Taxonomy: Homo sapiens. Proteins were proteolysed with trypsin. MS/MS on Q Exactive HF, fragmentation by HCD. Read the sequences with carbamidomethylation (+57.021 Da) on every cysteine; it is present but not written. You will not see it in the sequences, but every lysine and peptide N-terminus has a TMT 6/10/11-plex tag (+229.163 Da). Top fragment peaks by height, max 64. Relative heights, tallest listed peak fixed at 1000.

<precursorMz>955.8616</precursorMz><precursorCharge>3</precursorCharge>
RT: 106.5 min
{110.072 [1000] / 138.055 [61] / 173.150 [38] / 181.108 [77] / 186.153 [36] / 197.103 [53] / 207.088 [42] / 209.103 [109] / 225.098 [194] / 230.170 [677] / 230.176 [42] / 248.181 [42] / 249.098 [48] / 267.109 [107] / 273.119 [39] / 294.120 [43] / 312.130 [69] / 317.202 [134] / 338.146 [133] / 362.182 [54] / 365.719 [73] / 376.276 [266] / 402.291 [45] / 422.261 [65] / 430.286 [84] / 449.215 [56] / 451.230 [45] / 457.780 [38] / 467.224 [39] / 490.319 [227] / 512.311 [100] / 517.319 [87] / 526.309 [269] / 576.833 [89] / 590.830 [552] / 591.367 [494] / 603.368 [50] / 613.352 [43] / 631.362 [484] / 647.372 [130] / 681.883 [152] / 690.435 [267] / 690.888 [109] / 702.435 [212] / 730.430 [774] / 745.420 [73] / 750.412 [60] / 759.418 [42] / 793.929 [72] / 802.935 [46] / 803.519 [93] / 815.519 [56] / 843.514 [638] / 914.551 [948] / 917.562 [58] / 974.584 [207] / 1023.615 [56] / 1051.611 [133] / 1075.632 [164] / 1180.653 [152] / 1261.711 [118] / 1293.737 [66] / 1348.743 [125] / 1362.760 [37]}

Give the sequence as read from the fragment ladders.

The neutral mass of the precursor (m/z 955.8616, 3+) is 2864.563 Da.

From a start of water plus a proton (19.018), the y ions read from the C-terminal end:
y1 376.276: +357.258 = K(+229.16)
y2 490.319: +114.043 = N
y3 591.367: +101.048 = T
y4 690.435: +99.068 = V
y5 803.519: +113.084 = L/I
y6 917.562: +114.043 = N
y7 974.584: +57.022 = G
y8 1075.632: +101.048 = T
y9 1261.711: +186.079 = W
y10 1348.743: +87.032 = S
Final y -> MH+: 1516.83 = residues not identified by this step

The b series goes from the N-terminus, and its starting value is a proton (1.007):
b1 317.202: +316.195 = S with the terminal +229.16
b2 430.286: +113.084 = L/I
b3 517.319: +87.033 = S
b4 631.362: +114.043 = N
b5 730.430: +99.068 = V
b6 843.514: +113.084 = L/I
b7 914.551: +71.037 = A
b8 1051.611: +137.060 = H
b9 1180.653: +129.042 = E
b10 1293.737: +113.084 = L/I

Given the precursor mass, the b ion at 1293.737 and the y ion at 1348.743 break bonds that are 224.10 apart: a gap, perhaps H + S

Combined: SLSNVLAHEL[224.10]SWTGNLVTNK. These steps give only the mass of each gap. Leu and Ile weigh the same, so both are written L.

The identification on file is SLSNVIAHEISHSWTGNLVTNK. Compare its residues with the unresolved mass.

SH accounts for the 224.10 gap (calc. 224.091).
Total: 2864.555 Da calculated, 2864.563 Da from the precursor.

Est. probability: 0.99
Peak annotations: 110.072: H immonium | 181.108: int AH-CO | 197.103: int SH-CO | 207.088: int SH-H2O | 209.103: int AH | 225.098: int SH | 230.170: tag ion | 249.098: int HE-H2O | 267.109: int HE | 273.119: int TGN | 294.120: int SHS-H2O | 312.130: int SHS | 317.202: b1 | 338.146: int AHE | 376.276: y1 | 402.291: a2 | 430.286: b2 | 451.230: int IAHE | 467.224: int HEIS | 490.319: y2 | 517.319: b3 | 526.309: b8^2 | 590.830: b9^2 | 591.367: y3 | 603.368: a4 | 613.352: b4-H2O | 631.362: b4 | 647.372: b10^2 | 681.883: b11-H2O^2 | 690.435: y4 | 690.888: b11^2 | 702.435: a5 | 730.430: b5 | 750.412: b12-H2O^2 | 759.418: b12^2 | 793.929: b13-H2O^2 | 802.935: b13^2 | 803.519: y5 | 815.519: a6 | 843.514: b6 | 914.551: b7 | 917.562: y6 | 974.584: y7 | 1023.615: a8 | 1051.611: b8 | 1075.632: y8 | 1180.653: b9 | 1261.711: y9 | 1293.737: b10 | 1348.743: y10 | 1362.760: b11-H2O